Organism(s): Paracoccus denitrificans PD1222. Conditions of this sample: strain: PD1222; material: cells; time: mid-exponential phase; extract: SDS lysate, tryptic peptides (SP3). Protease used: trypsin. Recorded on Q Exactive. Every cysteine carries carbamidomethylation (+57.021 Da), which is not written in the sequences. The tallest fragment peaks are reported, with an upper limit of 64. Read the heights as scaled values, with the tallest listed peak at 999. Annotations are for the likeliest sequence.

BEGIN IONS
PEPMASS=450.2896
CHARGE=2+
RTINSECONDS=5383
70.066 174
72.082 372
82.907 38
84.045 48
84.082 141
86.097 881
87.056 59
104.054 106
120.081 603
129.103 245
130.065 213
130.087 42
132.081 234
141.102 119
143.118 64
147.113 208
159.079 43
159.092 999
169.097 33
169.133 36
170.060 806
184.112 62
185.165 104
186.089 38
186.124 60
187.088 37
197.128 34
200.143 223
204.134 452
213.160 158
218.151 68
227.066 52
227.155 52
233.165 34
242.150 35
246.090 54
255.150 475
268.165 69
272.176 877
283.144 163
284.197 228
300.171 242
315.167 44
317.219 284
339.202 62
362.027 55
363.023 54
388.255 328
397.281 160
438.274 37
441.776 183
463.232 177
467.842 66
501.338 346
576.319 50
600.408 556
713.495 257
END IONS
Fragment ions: immonium V at 72.082, immonium K-NH3 at 84.082, immonium L/I at 86.097, y1-H2O at 129.103, y1-NH3 at 130.087, y1 at 147.113, immonium W at 159.092, int LV-CO at 185.165, y2-H2O at 186.124, y2 at 204.134, int LV at 213.160, int ALG at 242.150, a2 at 272.176, int VIA at 284.197, b2 at 300.171, y3 at 317.219, y4 at 388.255, int LVIA at 397.281, p-NH3^2 at 441.776, y5 at 501.338, y6 at 600.408, y7 at 713.495
What it could be:
  WLVIALGK (confident)
Precursor mass error: +0.7 ppm
Explained intensity: 62%
Backbone bonds with an ion: 7 of 7
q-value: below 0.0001
Neutral mass: 898.565 Da
Order not fixed by the main ion series: none
Looks chimeric with: APVAVANFLMNAK [z=3] - b2 at 169.097, y2 at 218.151, b3 at 268.165, b4 at 339.202, b5 at 438.274, y4 at 463.232, y5 at 576.319